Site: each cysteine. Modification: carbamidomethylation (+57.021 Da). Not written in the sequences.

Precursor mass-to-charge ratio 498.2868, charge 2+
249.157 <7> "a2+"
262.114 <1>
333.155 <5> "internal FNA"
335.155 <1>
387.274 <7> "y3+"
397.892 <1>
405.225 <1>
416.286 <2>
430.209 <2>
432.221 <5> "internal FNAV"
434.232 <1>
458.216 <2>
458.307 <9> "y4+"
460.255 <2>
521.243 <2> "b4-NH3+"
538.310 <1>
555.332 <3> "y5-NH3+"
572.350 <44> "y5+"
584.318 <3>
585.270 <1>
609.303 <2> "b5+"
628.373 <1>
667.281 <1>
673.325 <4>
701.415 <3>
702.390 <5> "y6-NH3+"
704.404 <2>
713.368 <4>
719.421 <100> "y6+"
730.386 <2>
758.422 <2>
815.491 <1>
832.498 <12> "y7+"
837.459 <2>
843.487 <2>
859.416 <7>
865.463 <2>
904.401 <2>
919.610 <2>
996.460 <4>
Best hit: YLFNAVIR
P(correct): 99%
Mass error: -1.0 ppm
Explained intensity: 78%
Bonds covered: 5 of 7
From protein: SusC-like TonB-dependent receptor (Fjoh_2020, A5FIC3)
Position in protein: 566-573
Observed mass: 994.559 Da
Residues the ladder does not order: V6-R8

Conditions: Source species: Flavobacterium johnsoniae. Digestion of the proteins employed trypsin. What were the spectra measured on? timsTOF Pro.